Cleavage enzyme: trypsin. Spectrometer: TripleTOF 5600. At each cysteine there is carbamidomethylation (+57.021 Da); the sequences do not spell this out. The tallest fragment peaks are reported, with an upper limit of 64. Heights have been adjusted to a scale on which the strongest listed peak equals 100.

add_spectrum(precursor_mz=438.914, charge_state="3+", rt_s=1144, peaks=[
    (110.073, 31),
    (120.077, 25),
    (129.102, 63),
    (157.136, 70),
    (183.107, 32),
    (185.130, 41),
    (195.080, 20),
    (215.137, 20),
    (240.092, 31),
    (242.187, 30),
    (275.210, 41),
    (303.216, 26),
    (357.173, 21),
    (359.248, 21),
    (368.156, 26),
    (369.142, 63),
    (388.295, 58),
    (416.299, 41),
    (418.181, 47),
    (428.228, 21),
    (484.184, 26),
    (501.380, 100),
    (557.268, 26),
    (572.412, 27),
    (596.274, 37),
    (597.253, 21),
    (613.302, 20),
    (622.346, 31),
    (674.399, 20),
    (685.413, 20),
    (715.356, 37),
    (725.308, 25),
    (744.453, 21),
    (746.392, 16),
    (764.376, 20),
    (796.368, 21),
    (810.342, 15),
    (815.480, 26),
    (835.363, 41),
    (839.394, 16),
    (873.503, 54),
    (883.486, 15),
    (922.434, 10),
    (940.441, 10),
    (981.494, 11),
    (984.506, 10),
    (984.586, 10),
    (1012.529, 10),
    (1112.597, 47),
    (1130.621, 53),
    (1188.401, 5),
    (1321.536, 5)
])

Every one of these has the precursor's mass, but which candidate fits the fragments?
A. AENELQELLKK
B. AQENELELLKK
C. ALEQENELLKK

The answer is ALEQENELLKK, option C.

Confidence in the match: very high, 99%
Fragment assignments:
275.210  y2
388.295  y3
501.380  y4
744.453  y6
873.503  y7
1130.621  y9
622.346  y10++
185.130  b2
129.102  y1-H2O
1112.597  y9-H2O
796.368  b7-H2O
157.136  a2